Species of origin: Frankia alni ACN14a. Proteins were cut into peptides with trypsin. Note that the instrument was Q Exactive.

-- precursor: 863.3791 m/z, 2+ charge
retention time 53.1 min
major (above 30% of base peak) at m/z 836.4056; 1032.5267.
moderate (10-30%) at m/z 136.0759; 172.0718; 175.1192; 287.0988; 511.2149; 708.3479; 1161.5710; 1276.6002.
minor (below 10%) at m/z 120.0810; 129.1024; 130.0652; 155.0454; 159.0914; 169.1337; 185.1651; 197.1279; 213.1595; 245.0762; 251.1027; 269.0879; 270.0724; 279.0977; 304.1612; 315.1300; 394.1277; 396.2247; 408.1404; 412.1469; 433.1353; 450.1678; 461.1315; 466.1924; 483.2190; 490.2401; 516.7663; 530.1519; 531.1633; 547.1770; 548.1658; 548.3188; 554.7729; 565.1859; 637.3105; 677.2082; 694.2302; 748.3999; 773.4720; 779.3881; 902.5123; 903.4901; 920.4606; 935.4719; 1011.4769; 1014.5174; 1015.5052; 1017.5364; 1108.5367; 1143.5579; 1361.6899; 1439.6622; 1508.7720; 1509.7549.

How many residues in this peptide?
15 amino acid residues.

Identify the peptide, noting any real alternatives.
#1 NGDYDEPVGAAFWER - 99%

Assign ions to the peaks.
y9+ 1032.5267, y7+ 836.4056, b3+ 287.0988, b2+ 172.0718, y11+ 1276.6002, y10+ 1161.5710, y1+ 175.1192, y5+ 708.3479, imm(Y) 136.0759, y4+ 637.3105, y12+ 1439.6622, y8+ 935.4719, int. DY 279.0977, y3+ 490.2401, y6+ 779.3881, b3-NH3+ 270.0724, y10-H2O+ 1143.5579, y2+ 304.1612, int. PV-CO 169.1337, b2-NH3+ 155.0454, b5+ 565.1859, int. DY-CO 251.1027, int. DE 245.0762, y9-NH3+ 1015.5052, imm(F) 120.0810, y9++ 516.7663, imm(W) 159.0914, b5-H2O+ 547.1770, b5-NH3+ 548.1658, b3-H2O+ 269.0879, int. DYD 394.1277, int. YDE 408.1404, y9-H2O+ 1014.5174, b4-NH3+ 433.1353, int. PV 197.1279, b4+ 450.1678, b6+ 694.2302, b6-NH3+ 677.2082, int. PVGAA 396.2247

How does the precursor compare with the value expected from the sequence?
Taking 863.3788 as the calculated m/z, the error equals +0.3 ppm.